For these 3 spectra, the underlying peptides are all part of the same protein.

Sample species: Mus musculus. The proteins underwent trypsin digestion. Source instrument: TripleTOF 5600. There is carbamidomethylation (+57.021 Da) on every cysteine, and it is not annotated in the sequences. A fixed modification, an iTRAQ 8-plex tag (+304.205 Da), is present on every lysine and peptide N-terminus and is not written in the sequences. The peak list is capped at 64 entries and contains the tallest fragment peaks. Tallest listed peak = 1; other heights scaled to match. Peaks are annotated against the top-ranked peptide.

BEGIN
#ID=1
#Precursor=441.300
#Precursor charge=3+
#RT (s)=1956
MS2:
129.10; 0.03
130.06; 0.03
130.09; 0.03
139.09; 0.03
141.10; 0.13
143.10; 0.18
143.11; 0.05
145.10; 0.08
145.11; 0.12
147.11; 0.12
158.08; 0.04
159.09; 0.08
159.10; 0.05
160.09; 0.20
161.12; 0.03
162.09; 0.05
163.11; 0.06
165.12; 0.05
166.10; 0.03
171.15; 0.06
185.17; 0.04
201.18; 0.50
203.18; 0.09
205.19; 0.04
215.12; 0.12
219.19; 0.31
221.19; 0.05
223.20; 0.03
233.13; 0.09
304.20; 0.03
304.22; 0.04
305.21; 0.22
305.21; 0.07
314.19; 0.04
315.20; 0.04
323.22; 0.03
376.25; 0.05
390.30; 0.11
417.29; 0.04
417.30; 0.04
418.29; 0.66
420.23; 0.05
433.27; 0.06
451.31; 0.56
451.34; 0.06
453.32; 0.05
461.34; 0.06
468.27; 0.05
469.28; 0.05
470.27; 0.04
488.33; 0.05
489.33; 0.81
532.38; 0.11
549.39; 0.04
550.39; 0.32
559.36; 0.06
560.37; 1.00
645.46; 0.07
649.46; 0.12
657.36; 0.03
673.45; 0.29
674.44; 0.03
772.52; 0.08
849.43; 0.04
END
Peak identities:
  451.31 y1 +K
  550.39 y2 +V
  649.46 y3 +V
  417.29 y5++ +AI
  418.29 b1 +I
  489.33 b2 +A
  560.37 b3 +A
  673.45 b4 +I
  772.52 b5 +V
  390.30 a1
  461.34 a2
  532.38 a3
  645.46 a4
  305.21 intact tag
Putative peptide: IAAIVVK (firm, 98%)

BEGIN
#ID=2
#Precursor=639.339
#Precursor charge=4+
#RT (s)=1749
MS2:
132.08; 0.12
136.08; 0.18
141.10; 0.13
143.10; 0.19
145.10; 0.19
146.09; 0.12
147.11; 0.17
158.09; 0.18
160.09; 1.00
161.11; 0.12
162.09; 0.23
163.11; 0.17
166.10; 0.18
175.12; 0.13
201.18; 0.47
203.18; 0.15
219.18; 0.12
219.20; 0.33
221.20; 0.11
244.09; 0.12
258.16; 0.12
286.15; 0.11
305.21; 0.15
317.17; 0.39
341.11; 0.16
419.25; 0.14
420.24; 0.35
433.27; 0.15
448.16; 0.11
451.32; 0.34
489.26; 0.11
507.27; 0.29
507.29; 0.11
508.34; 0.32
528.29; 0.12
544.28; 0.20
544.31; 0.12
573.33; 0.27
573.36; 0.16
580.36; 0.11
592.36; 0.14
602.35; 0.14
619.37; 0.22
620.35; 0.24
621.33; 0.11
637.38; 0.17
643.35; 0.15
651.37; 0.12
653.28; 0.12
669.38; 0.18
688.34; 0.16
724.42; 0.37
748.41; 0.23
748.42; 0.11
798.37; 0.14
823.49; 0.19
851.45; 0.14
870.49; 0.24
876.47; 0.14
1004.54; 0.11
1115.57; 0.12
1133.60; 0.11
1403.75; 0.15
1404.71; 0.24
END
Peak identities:
  451.32 y1 +K
  508.34 y2 +G
  637.38 y3 +E
  724.42 y4 +S
  823.49 y5 +V
  420.24 b1 +D
  507.27 b2 +S
  620.35 b3 +I
  748.41 b4 +Q
  876.47 b5 +Q
  1004.54 b6 +Q
  619.37 y3-H2O
  1404.71 y10-H2O
  489.26 b2-H2O
  602.35 b3-H2O
  1115.57 b7-NH3
  592.36 a3
Putative peptide: DSIQQQQNEAVWVSEGK (firm, 99%)

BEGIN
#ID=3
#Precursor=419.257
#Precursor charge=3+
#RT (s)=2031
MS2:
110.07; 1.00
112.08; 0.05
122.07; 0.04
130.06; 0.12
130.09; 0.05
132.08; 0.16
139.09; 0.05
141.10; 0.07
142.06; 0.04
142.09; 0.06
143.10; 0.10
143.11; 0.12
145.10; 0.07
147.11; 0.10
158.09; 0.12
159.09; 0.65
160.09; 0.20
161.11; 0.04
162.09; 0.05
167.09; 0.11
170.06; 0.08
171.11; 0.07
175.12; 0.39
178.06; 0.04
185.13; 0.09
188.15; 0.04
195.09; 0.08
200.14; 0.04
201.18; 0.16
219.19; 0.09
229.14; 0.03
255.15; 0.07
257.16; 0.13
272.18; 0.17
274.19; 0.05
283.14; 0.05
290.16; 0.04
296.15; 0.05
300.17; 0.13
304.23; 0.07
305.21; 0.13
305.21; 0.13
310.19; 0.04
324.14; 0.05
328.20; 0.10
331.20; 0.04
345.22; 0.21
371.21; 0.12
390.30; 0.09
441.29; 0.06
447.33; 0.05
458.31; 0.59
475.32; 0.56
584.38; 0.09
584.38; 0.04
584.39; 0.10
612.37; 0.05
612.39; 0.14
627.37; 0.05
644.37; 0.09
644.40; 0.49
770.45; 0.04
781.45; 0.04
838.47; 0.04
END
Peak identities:
  175.12 y1 +R
  274.19 y2 +V
  345.22 y3 +A
  458.31 y4 +L
  644.40 y5 +W
  781.45 y6 +H
  838.47 y7 +G
  475.32 b2 +LG
  612.37 b3 +H
  158.09 y1-NH3
  257.16 y2-NH3
  328.20 y3-NH3
  441.29 y4-NH3
  627.37 y5-NH3
  390.30 a1
  447.33 a2
  584.38 a3
  167.09 internal-GH-CO
  171.11 internal-AV
  185.13 internal-LA
  195.09 internal-GH
  272.18 internal-WL-CO
  296.15 internal-HW-CO
  300.17 internal-WL
  324.14 internal-HW
  371.21 internal-WLA
  110.07 immonium H
  159.09 immonium W
  305.21 intact tag
Putative peptide: LGHWLAVR (firm, 99%)

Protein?
Tight junction protein 2 (Tjp2, Q9Z0U1).

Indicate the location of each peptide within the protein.
IAAIVVK (88-94), LGHWLAVR (622-629), DSIQQQQNEAVWVSEGK (855-871).

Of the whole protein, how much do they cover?
Covered residues: 32/1167 (3%).